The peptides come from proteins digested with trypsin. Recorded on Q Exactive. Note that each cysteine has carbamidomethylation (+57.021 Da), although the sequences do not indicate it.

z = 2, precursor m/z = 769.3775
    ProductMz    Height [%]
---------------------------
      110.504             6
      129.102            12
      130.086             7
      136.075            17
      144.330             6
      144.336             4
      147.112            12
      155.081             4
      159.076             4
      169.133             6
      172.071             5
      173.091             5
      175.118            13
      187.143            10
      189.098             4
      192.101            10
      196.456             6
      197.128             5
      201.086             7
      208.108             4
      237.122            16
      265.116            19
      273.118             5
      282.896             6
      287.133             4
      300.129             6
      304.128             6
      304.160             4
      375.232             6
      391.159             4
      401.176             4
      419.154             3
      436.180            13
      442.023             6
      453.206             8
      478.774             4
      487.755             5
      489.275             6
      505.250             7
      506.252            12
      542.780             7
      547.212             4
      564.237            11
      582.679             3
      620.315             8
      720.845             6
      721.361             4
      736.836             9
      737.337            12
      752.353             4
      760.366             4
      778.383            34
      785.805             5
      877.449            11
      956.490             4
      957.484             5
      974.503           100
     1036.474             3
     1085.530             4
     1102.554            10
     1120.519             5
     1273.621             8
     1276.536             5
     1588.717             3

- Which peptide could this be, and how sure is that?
  YTGNQPVGTMNVTR, probability 99%

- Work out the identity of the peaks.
  175.118: y1, 375.232: y3, 489.275: y4, 620.315: y5, 721.361: y6, 778.383: y7, 877.449: y8, 974.503: y9, 487.755: y9^2, 1102.554: y10, 1273.621: y12, 265.116: b2, 436.180: b4, 564.237: b5, 956.490: y9-H2O, 957.484: y9-NH3, 1085.530: y10-NH3, 542.780: y10-H2O^2, 304.128: b3-H2O, 419.154: b4-NH3, 547.212: b5-NH3, 237.122: a2, 159.076: int. TG, 169.133: int. PV-CO, 172.071: int. GN, 197.128: int. PV, 273.118: int. TGN, 300.129: int. GNQ, 401.176: int. TGNQ, 136.075: imm Y

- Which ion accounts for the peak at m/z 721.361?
  Ion: y6. m/z: 721.361. Corresponds to the last 6 residues (TMNVTR), charge 1+.

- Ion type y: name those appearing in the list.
  y1, y3, y4, y5, y6, y7, y8, y9, y10 and y12.

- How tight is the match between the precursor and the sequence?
  The calculated value is m/z 769.3750, and the resulting error is +3.2 ppm.

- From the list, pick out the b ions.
  b2, b4 and b5.